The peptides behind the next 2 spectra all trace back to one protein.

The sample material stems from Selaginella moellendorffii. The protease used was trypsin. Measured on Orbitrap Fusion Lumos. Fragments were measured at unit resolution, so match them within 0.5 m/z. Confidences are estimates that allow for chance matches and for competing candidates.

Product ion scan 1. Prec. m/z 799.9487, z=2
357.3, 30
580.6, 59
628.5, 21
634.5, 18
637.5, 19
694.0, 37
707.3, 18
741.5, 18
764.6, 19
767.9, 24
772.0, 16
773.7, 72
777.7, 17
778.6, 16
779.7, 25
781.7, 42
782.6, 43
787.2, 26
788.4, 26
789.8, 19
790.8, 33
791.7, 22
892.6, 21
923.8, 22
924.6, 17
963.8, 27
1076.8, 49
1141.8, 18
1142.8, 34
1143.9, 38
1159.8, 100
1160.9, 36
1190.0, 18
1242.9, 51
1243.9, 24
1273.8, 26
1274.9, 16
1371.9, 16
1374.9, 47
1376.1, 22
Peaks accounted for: 1159.8 (y11) | 580.6 (y11++) | 1242.9 (b12) | 1143.9 (b11) | 694.0 (y13++) | 1160.9 (y11 isotope) | 790.8 (precursor-H2O++) | 357.3 (y3) | 1273.8 (y12) | 1243.9 (b12 isotope) | 628.5 (y6) | 637.5 (y12++) | 1141.8 (y11-H2O) | 741.5 (y7) | 1274.9 (y12 isotope)
First choice: IVLNPM[+15.9949]SSLGDVPLK
Confidence in the match: firm, 99%

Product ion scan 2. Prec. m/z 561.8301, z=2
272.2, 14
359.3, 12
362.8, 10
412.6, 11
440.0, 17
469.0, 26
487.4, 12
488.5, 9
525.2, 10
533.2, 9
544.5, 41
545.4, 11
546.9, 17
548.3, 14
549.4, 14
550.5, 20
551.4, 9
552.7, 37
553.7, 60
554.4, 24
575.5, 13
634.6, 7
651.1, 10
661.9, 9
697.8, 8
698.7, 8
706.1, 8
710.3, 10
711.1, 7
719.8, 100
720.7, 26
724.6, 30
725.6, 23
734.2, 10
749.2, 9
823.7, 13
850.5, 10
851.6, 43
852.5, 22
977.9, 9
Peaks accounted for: 553.7 (precursor-NH3++) | 552.7 (precursor-H2O++) | 724.6 (y6) | 469.0 (y8++) | 272.2 (a3) | 823.7 (y7) | 362.8 (y6++) | 533.2 (y9++)
First choice: GELVHLEVVK
Confidence in the match: firm, 98%

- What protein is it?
  Glycosyltransferase in CAZY family GT24 (GT24A1, D8T892).